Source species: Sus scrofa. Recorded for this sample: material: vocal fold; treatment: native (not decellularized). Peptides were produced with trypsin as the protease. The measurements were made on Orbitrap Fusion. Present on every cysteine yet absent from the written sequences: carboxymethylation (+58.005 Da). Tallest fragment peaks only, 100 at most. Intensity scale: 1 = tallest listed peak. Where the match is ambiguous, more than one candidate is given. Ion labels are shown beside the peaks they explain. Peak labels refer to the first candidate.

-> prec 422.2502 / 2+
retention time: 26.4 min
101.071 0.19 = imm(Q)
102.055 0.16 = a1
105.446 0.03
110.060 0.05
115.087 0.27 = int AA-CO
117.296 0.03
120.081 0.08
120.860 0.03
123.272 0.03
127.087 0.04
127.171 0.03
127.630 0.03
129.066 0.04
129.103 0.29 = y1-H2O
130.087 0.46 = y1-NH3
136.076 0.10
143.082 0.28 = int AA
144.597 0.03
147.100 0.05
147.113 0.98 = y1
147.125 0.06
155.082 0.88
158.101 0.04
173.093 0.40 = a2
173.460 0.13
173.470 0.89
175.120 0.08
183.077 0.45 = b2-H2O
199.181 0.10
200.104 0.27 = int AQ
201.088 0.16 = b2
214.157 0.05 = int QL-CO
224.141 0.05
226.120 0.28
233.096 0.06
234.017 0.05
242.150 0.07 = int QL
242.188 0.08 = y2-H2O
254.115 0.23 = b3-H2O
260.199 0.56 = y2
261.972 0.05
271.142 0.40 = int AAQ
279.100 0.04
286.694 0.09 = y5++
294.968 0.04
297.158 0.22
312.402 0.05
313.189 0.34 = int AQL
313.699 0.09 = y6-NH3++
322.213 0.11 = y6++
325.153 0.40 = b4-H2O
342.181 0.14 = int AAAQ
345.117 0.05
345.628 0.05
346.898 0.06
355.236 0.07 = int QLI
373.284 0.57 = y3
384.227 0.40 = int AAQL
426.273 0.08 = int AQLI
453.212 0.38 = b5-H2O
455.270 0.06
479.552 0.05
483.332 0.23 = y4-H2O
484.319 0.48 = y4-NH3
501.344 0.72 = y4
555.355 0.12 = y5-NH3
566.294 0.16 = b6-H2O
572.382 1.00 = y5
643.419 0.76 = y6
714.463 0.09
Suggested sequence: EAAAQLIK, very strong
Modified residues: none
Theoretical neutral mass: 842.4862 Da
Backbone bonds with an ion: 6 of 7
Residues whose order the peaks leave open: E1-A2